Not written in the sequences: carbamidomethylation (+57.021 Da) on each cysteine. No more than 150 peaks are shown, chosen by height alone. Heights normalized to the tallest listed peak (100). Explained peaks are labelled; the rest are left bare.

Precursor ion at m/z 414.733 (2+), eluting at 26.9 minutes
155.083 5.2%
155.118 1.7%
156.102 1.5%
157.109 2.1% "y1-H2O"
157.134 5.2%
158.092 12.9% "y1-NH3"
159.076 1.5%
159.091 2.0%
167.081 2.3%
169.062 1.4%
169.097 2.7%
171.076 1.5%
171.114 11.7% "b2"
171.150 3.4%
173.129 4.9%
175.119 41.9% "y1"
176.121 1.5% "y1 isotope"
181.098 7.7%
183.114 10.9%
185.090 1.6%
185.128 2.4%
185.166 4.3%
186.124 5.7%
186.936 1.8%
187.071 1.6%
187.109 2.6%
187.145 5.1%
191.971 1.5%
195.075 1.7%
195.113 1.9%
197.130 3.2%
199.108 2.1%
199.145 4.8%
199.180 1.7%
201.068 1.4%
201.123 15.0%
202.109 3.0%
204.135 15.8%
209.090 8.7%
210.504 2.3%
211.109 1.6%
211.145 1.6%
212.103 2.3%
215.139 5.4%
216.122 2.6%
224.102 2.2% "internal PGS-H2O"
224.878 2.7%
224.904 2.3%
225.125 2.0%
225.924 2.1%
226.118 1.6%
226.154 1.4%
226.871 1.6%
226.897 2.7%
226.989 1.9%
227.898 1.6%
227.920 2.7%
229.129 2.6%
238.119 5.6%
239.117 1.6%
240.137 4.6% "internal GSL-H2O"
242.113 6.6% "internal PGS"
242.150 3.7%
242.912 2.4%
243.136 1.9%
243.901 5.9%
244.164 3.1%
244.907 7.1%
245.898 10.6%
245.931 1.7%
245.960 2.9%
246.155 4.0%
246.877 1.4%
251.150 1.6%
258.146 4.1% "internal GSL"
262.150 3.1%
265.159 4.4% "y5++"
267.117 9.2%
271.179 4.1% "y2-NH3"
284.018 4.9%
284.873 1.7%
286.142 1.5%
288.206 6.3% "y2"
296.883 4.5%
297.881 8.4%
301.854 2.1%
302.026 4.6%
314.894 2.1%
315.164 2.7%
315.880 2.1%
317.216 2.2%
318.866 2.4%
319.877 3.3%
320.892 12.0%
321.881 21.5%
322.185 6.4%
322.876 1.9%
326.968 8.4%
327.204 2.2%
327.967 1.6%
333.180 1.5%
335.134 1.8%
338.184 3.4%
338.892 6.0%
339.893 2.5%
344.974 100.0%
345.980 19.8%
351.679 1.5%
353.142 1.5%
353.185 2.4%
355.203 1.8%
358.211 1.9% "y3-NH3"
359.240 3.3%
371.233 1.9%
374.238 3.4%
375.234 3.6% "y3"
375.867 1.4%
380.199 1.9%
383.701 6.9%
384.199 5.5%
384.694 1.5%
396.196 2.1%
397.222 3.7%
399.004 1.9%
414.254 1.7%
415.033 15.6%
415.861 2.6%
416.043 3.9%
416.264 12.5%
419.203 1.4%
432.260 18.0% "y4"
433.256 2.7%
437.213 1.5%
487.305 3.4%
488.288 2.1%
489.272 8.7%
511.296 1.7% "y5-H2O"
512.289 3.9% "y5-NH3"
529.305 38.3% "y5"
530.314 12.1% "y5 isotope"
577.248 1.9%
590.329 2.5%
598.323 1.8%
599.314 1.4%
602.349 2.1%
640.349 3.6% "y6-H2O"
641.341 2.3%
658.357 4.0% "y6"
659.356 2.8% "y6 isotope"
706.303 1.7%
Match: GIEPGSLR
Posterior probability: 0.99
Modified residues: none
Molecular formula: C35H61N11O12
Calculated monoisotopic mass: 827.4501 Da
Matched intensity: 25%
Bonds covered: 6 of 7
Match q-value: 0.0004
Stretches of unproven order: G1-I2

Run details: The sample comes from Homo sapiens. Sample conditions: material: chorionic villus. Enzyme: trypsin. Which instrument? Q Exactive.